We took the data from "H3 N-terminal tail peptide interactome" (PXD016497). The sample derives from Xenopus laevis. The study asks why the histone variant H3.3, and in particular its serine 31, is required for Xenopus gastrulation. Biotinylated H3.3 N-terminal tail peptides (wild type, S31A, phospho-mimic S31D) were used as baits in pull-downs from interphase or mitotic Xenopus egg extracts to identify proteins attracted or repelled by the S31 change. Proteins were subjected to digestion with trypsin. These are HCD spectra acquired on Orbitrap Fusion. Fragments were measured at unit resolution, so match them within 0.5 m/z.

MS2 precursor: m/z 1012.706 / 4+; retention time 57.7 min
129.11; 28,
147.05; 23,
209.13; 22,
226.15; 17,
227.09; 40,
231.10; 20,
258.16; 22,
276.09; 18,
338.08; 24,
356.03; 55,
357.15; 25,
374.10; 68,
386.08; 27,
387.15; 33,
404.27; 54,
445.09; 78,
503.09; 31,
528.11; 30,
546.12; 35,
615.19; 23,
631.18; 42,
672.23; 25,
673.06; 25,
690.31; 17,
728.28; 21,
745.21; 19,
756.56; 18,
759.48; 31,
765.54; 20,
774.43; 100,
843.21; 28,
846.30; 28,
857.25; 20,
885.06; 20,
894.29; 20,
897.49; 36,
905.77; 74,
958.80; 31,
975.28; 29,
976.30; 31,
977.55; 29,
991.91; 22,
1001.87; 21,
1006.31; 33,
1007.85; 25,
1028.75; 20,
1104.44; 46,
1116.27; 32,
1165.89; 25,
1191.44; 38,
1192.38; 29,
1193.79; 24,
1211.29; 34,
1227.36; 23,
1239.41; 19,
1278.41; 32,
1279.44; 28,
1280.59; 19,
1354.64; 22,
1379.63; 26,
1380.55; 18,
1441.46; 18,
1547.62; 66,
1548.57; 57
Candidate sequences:
* [Acetyl]-TTEATSGIELNDSRQPEDQEEQPATSSEESQQVQEK: 99%
Elemental formula: C162H259N47O74 | Share of listed intensity explained: 55% | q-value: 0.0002 | Stretches of unproven order: T1-E3, S6-L10, N11-Q22, P23-A24, S30-Q31
Labelled peaks: y1 at 147.05, b2-H2O at 227.09, y2 at 276.09, b3-H2O at 356.03, b3 at 374.10, y3-H2O at 386.08, y3 at 404.27, b4 at 445.09, y4 at 503.09, b5-H2O at 528.11, b5 at 546.12, b6-H2O at 615.19, y5 at 631.18, b7-H2O at 672.23, y12++ or b7 at 690.31, b14++ or y6 at 759.48, y14++ at 774.43, y7 at 846.30, y8 at 975.28, y26+++ at 1001.87, y9 at 1104.44, y10 at 1191.44, y10 iso1 at 1192.38, y11 at 1278.41, y11 iso1 at 1279.44, y12 at 1379.63, y12 iso1 at 1380.55, y14 at 1547.62, y14 iso1 at 1548.57